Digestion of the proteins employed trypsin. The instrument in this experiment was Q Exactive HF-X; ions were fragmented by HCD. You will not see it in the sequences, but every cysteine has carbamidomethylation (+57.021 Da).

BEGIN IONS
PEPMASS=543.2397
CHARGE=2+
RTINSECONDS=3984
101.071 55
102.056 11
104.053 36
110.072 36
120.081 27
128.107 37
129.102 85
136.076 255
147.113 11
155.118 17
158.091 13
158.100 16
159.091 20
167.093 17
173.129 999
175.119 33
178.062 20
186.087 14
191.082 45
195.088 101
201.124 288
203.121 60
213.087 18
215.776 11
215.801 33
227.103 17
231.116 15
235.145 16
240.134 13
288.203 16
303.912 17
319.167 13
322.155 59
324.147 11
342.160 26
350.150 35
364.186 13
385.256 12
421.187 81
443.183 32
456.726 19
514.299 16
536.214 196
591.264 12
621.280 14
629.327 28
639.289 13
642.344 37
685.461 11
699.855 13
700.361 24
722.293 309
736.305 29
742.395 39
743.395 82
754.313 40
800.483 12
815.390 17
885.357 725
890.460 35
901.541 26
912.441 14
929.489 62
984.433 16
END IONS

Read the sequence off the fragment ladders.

The precursor m/z of 543.2397 at charge 2+ translates to a neutral mass of 1084.465 Da.

y ions, from the C-terminus, starting at water plus a proton (19.018):
y(n) 421.187: +402.169 = a gap, left open
y(n) 536.214: +115.027 = D
y(n) 722.293: +186.079 = W
y(n) 885.357: +163.064 = Y
y(n) 984.433: +99.076 = V
Last y ion to whole peptide (MH+): 101.04 = T

b ions read from the N-terminal end; the starting point is a proton (1.007):
b2 201.124: +200.117 = a gap that may be L/I + S, or T + V (this step gives no order)
b3 364.186: +163.062 = Y

Partial sequence: TVYWD<402.169>.

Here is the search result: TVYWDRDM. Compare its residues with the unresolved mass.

- RDM: calculated 402.169, observed 402.169
The peptide's calculated mass is 1084.465 Da.

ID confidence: 0.99
Fragment ions: Imm-M (104.053), Imm-Y (136.076), Imm-W (159.091), a2+ (173.129), b2+ (201.124), internal YW-CO (322.155), internal YW (350.150), b3+ (364.186), y3+ (421.187), y6++ (443.183), y4+ (536.214), internal YWDR (621.280), y5+ (722.293), y6+ (885.357), y7+ (984.433)